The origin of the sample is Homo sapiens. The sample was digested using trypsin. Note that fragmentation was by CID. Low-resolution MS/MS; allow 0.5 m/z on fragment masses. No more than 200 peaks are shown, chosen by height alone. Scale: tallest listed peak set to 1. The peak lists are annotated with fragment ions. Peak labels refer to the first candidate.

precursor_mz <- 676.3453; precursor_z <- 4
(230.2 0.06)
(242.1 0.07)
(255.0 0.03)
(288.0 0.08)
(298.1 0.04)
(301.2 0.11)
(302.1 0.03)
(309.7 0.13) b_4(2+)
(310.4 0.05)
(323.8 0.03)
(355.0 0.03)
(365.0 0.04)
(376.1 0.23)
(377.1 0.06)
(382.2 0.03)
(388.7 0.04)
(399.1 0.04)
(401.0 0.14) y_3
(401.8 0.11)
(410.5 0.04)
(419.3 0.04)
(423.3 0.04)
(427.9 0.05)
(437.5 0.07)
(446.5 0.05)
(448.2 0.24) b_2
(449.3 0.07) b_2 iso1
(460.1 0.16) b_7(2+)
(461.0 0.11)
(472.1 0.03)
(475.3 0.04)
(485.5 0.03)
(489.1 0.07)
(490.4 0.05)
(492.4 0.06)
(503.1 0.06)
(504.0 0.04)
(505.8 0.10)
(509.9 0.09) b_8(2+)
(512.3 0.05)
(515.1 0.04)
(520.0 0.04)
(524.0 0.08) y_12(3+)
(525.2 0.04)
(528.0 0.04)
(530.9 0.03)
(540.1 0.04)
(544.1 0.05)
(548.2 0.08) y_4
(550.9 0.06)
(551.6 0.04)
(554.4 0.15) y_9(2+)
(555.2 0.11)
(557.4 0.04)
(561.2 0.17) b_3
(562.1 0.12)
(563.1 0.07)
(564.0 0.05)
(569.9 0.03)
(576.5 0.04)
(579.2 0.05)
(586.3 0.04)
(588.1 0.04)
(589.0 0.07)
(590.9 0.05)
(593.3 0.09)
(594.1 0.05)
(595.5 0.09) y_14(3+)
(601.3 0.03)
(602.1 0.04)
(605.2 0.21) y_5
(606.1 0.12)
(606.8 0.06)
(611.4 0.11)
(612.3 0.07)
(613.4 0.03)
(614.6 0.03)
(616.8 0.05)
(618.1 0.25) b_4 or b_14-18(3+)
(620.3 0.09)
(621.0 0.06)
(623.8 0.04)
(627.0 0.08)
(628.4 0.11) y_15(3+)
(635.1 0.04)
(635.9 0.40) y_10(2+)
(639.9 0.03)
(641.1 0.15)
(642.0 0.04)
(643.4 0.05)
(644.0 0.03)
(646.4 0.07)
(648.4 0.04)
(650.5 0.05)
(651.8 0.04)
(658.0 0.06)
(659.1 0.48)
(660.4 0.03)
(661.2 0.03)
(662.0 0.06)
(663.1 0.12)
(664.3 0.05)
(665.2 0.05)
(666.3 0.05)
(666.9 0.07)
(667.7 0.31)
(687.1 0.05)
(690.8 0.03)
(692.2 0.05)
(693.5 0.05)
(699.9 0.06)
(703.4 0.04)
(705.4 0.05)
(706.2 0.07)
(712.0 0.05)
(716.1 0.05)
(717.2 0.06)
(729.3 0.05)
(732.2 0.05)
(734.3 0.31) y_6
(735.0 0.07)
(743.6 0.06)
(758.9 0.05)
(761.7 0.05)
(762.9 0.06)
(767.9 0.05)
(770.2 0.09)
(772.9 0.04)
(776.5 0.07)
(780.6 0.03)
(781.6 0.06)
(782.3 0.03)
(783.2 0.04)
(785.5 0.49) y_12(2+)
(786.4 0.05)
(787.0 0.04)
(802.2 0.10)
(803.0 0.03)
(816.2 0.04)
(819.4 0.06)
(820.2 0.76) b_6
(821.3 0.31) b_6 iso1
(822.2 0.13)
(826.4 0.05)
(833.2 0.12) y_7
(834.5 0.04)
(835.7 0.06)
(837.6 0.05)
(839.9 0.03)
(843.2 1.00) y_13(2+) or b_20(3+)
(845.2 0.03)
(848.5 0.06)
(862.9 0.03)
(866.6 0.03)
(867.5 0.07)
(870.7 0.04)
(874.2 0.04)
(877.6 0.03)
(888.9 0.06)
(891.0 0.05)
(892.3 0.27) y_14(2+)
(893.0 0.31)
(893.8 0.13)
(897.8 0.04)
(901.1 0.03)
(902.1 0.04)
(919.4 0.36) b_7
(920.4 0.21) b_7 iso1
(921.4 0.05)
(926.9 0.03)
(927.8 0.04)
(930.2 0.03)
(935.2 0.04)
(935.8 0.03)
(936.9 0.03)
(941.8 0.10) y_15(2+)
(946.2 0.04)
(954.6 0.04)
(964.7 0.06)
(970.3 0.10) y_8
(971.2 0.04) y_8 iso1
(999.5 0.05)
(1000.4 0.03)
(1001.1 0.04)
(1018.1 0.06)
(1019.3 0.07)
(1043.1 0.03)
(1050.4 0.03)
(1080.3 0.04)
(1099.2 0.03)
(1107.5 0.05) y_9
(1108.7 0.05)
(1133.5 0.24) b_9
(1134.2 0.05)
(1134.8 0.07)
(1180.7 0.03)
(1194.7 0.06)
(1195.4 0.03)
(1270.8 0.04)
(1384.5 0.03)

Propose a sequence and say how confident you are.
(tmt)-AFLGSDVVDWLYHHVEGFPER [0.99]

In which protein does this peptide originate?
Segment polarity protein dishevelled homolog DVL-2 (DVL2, O14641), residues 452 to 472.

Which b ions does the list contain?
b2, b3, b4, b6, b7, b8 and b9.

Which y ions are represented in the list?
y3, y4, y5, y6, y7, y8, y9, y10, y12, y14 and y15.

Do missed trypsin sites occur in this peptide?
None present.